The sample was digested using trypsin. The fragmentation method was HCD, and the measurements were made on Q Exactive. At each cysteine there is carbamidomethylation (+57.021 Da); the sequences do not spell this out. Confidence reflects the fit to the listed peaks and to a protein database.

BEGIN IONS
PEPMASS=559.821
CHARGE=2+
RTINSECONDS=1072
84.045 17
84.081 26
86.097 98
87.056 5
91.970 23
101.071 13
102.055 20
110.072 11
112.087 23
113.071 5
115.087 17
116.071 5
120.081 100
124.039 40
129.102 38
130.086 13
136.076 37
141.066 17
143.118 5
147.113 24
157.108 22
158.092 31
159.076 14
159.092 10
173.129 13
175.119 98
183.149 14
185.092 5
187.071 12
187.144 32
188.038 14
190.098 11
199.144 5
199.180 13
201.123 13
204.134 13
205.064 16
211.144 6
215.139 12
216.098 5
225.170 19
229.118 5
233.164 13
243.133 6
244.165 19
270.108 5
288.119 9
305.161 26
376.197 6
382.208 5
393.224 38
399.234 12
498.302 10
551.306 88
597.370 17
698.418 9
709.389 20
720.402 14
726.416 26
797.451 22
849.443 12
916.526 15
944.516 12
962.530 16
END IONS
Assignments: 175.119 -> y1, 393.224 -> y3, 720.402 -> y6, 849.443 -> y7, 962.530 -> y8, 399.234 -> b3, 498.302 -> b4, 597.370 -> b5, 726.416 -> b6, 797.451 -> b7, 944.516 -> b8, 157.108 -> y1-H2O, 158.092 -> y1-NH3, 305.161 -> y2-NH3, 376.197 -> y3-NH3, 382.208 -> b3-NH3, 709.389 -> b6-NH3, 698.418 -> a6, 916.526 -> a8, 551.306 -> precursor-NH3^2+, 199.144 -> int(VV), 201.123 -> int(EV-CO), 215.139 -> int(LE-CO), 229.118 -> int(EV), 243.133 -> int(LE), 84.045 -> imm E-H2O, 86.097 -> imm L/I, 102.055 -> imm E, 112.087 -> imm R-NH3, 120.081 -> imm F
Candidate peptides:
* RLEVVEAFR (confidence 0.99)
Modified residues: none
Monoisotopic mass: 1117.6244 Da
Intensity explained: 60%
Bond coverage: 8 of 8